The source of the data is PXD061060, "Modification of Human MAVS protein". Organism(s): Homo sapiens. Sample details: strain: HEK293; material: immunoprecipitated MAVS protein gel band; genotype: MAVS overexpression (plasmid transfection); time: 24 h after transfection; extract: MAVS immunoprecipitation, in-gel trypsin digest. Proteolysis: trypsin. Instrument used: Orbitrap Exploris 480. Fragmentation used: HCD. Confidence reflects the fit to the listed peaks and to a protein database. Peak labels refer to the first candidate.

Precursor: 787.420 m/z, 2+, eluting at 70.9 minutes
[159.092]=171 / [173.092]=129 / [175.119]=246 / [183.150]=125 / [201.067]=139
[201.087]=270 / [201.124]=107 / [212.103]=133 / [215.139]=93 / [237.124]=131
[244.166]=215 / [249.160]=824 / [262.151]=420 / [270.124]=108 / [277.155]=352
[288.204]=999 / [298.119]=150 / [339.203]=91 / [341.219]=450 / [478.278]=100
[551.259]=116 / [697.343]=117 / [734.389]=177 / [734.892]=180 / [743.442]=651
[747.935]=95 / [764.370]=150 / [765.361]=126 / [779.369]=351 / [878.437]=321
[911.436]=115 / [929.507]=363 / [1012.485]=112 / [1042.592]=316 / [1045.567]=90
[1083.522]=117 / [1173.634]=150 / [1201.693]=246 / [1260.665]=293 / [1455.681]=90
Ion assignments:
ion	m/z
y(1)	175.12
y(2)	288.20
y(7)	743.44
y(8)	929.51
y(9)	1042.59
y(10)	1173.63
y(11)	1260.67
b(2)	201.09
a(2)	173.09
internal GAVL	341.22
Proposed peptide: AEISMLE[+57.0215]GAVLDIR, probability 75%